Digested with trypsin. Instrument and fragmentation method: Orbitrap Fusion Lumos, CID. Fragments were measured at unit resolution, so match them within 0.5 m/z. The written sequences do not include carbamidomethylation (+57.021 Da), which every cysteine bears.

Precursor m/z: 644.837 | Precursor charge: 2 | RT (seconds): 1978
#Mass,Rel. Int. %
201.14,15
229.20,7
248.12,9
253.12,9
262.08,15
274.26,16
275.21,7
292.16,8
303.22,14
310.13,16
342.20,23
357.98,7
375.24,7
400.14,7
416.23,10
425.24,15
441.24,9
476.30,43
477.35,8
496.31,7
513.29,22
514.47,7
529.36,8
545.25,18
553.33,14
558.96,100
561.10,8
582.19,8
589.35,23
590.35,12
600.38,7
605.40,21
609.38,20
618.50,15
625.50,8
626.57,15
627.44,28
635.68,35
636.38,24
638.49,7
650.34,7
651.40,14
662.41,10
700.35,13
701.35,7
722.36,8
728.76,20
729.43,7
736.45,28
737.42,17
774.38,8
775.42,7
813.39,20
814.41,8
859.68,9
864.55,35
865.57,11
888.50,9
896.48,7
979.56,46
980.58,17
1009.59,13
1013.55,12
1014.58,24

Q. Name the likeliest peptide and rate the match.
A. ATHDQFLTISR
Certainty: almost certain, 99%

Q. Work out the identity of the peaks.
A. 262.08 is y2; 292.16 is b3-18; 310.13 is b3; 375.24 is y3; 425.24 is b4; 476.30 is y4; 477.35 is y4 13C; 553.33 is b5; 558.96 is y9^2+; 589.35 is y5; 590.35 is y5 13C; 600.38 is y10-18^2+; 609.38 is y10^2+; 635.68 is precursor-18^2+; 700.35 is b6; 701.35 is b6 13C; 736.45 is y6; 737.42 is y6 13C; 813.39 is b7; 814.41 is b7 13C; 864.55 is y7; 865.57 is y7 13C; 896.48 is b8-18; 979.56 is y8; 980.58 is y8 13C; 1009.59 is b9-18

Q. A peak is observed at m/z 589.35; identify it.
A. What appears at m/z 589.35 is y5, namely the last 5 residues (LTISR), charge 1+.